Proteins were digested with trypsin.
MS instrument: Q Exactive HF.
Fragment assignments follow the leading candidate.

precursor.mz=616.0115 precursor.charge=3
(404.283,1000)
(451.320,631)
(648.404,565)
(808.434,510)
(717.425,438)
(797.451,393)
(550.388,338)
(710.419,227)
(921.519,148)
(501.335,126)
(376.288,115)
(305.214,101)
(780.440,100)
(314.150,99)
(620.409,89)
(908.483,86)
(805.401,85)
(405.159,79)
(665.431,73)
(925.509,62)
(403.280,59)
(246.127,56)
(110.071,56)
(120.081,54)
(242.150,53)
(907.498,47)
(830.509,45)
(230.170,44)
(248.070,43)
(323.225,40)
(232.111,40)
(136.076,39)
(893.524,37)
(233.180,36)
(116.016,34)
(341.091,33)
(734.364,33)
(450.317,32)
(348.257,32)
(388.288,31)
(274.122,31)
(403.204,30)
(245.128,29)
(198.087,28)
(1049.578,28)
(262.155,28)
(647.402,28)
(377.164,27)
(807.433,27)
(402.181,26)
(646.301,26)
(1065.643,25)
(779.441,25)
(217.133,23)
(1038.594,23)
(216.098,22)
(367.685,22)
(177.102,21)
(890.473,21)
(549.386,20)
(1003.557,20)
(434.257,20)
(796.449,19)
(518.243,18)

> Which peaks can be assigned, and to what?
* 120.081 = immonium F
* 198.087 = internal QS-H2O
* 216.098 = internal QS
* 217.133 = internal PF-CO
* 242.150 = internal LQ
* 245.128 = internal PF
* 246.127 = internal C[Carbamidomethyl]L-CO
* 248.070 = internal SC[Carbamidomethyl]
* 274.122 = internal C[Carbamidomethyl]L
* 305.214 = cleaved tag
* 376.288 = a1
* 402.181 = internal C[Carbamidomethyl]LQ
* 404.283 = b1
* 405.159 = internal PFC[Carbamidomethyl]
* 451.320 = y1
* 501.335 = b2
* 518.243 = internal PFC[Carbamidomethyl]L
* 550.388 = y2
* 620.409 = a3
* 646.301 = internal PFC[Carbamidomethyl]LQ
* 648.404 = b3
* 710.419 = y3
* 779.441 = y4-H2O
* 780.440 = a4
* 797.451 = y4
* 808.434 = b4
* 893.524 = a5
* 907.498 = y5-H2O
* 908.483 = y5-NH3
* 921.519 = b5
* 925.509 = y5
* 1038.594 = y6
* 1049.578 = b6

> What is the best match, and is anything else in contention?
[TMTpro]-VPFC[Carbamidomethyl]LQSC[Carbamidomethyl]VK[TMTpro] - 0.99

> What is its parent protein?
Glutaminase kidney isoform, mitochondrial (Gls, P13264), residues 285 to 294.